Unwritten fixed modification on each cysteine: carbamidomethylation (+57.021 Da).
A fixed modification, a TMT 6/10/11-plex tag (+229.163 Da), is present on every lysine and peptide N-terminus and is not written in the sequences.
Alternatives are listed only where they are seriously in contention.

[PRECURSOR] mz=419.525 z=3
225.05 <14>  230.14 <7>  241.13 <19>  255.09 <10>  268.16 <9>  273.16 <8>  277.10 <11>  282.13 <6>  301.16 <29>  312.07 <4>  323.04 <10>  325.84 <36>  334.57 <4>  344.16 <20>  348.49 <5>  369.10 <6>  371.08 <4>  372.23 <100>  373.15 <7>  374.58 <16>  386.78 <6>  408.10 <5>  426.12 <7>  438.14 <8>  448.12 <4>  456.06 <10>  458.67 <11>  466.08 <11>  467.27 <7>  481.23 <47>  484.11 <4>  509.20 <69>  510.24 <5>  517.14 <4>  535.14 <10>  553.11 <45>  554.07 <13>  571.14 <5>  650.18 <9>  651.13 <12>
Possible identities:
- AAHPPSGSHS(+79.97) (0.85)
- AAHPPSGS(+79.97)HS (0.10)
PTMs: phosphorylation on S10; Monoisotopic mass: 1255.5550 Da; Intensity explained: 67%; Protein: Cystathionine gamma-lyase (CTH, P32929); Protein positions: 396-405; Organism: Homo sapiens; Neutral mass: 1255.553 Da
Ion assignments (best match): 225.05 = y2-H3PO4 | 255.09 = b3²⁺ | 273.16 = a1 | 277.10 = y6-H3PO4²⁺ | 301.16 = b1 | 312.07 = y3-H3PO4 | 323.04 = y2 | 325.84 = y7-H3PO4²⁺ or y6²⁺ | 344.16 = a2 | 369.10 = y4-H3PO4 | 372.23 = b2 | 373.15 = b2 isotope | 374.58 = y7²⁺ | 458.67 = b8-H2O²⁺ | 481.23 = a3 | 509.20 = b3 | 510.24 = b3 isotope | 651.13 = y6

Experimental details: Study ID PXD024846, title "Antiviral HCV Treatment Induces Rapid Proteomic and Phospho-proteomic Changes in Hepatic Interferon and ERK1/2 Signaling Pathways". The biological material was derived from Homo sapiens. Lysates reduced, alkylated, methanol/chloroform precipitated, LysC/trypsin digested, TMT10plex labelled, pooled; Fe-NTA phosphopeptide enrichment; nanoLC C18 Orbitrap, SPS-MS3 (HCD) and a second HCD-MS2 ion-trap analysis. Experimental condition: material: liver biopsy; clinical group: chronic hepatitis C virus infection; treatment: before and after direct-acting antiviral therapy mixed in TMT plex. The instrument in this experiment was Orbitrap Fusion. Fragments were measured at unit resolution, so match them within 0.5 m/z.